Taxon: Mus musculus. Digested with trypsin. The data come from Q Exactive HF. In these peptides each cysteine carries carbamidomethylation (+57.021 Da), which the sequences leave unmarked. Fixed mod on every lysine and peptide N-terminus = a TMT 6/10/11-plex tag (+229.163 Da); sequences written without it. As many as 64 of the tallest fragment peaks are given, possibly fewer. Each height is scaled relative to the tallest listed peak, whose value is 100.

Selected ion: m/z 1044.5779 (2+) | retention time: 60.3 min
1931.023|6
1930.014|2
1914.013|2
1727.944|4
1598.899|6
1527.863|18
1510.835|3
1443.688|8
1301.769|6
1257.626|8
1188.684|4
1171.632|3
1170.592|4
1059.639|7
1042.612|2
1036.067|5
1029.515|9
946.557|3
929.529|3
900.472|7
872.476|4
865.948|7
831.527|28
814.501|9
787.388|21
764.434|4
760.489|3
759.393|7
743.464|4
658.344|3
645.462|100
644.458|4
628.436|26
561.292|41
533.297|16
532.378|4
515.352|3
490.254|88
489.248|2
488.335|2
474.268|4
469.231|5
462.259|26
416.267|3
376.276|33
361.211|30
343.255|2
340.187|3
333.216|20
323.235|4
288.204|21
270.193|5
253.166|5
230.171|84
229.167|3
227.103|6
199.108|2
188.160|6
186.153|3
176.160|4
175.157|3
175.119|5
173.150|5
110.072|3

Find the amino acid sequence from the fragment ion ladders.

The precursor at m/z 1044.5779, charge 2+, has a neutral mass of 2087.141 Da.

With water plus a proton (19.018) as the starting point, the y ladder from the C-terminus reads:
y1 376.276: +357.258 = K(+229.16)
y2 532.378: +156.102 = R
y3 645.462: +113.084 = L/I
y4 760.489: +115.027 = D
y5 831.527: +71.038 = A
y6 946.557: +115.030 = D
y7 1059.639: +113.082 = L/I
y8 1188.684: +129.045 = E
y9 1301.769: +113.085 = L/I
y11 1527.863: +226.094 = perhaps E + P (order unknown)
y12 1598.899: +71.036 = A
y13 1727.944: +129.045 = E
From the final y ion to the full peptide (MH+): 360.20 = M with the terminal +229.16

b series, read from the N-terminus, beginning at a proton (1.007):
b1 361.211: +360.204 = M with the terminal +229.16
b2 490.254: +129.043 = E
b3 561.292: +71.038 = A
b4 658.344: +97.052 = P
b5 787.388: +129.044 = E
b6 900.472: +113.084 = L/I
b7 1029.515: +129.043 = E
b9 1257.626: +228.111 = perhaps D + L/I, or E + V, or M + P (order unknown)
b(n) 1443.688: +186.062 = perhaps W, or A + D, or E + G (order unknown)
From the last b ion to the whole peptide (MH+ - H2O): 626.45 = a stretch that the mass alone does not identify

The match is MEAPEIELDADLRK (calculated mass 2087.134 Da). The masses do not tell L from I, so that choice is not read from the ladders.

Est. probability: 99%
Matched peaks:
- 645.462: y3
- 490.254: b2
- 230.171: whole tag
- 561.292: b3
- 376.276: y1
- 361.211: b1
- 831.527: y5
- 628.436: y3-NH3
- 462.259: a2
- 787.388: b5
- 333.216: a1
- 1527.863: y11
- 533.297: a3
- 814.501: y5-NH3
- 1029.515: b7
- 1443.688: b11
- 1257.626: b9
- 1059.639: y7
- 759.393: a5
- 900.472: b6
- 227.103: int(PE)
- 1301.769: y9
- 1598.899: y12
- 270.193: int(LR)
- 1036.067: precursor-NH3++
- 469.231: int(PEIE)
- 1727.944: y13
- 532.378: y2
- 1188.684: y8
- 764.434: y11++
- 743.464: y4-NH3
- 872.476: a6
- 946.557: y6
- 340.187: int(PEI)
- 929.529: y6-NH3
- 658.344: b4
- 1510.835: y11-NH3
- 515.352: y2-NH3
- 760.489: y4
- 199.108: int(PE-CO)
- 1042.612: y7-NH3